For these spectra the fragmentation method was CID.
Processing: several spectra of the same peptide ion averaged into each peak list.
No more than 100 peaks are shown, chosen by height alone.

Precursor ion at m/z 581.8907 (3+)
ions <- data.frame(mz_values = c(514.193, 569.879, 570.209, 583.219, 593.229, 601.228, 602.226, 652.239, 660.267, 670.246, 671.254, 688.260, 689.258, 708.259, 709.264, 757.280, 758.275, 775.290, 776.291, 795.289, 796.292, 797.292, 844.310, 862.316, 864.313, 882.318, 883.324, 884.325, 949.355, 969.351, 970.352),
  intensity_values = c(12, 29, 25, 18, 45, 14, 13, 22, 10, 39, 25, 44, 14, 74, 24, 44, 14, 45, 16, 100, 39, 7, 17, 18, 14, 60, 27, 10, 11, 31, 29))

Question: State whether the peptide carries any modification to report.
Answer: None to report.

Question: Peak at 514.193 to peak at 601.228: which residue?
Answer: Spacing 87.035 -> serine (S), residue mass 87.032.

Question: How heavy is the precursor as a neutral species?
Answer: 1742.650 Da. Working: subtract the proton mass 1.00728 from the m/z, then multiply by 3.

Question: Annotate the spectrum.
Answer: {"593.229": "y5", "708.259": "y6", "795.289": "y7", "882.318": "y8", "969.351": "y9", "514.193": "b5", "601.228": "b6", "688.260": "b7", "775.290": "b8", "862.316": "b9", "949.355": "b10", "864.313": "y8-H2O", "670.246": "b7-H2O", "757.280": "b8-H2O", "844.310": "b9-H2O", "660.267": "a7", "671.254": "b7-H2O M+1", "689.258": "b7 M+1", "709.264": "y6 M+1", "758.275": "b8-H2O M+1", "776.291": "b8 M+1", "796.292": "y7 M+1", "797.292": "y7 M+2", "883.324": "y8 M+1", "884.325": "y8 M+2", "970.352": "y9 M+1"}

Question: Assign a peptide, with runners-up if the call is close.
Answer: {"FHGGDSSSSSSDSDDEK": "confident, 99%"}

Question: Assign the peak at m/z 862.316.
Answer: m/z 862.316 is due to b9, that is, the first 9 residues (FHGGDSSSS), charge 1+.

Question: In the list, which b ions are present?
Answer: b5, b6, b7, b8, b9 and b10.

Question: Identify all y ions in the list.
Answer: y5, y6, y7, y8 and y9.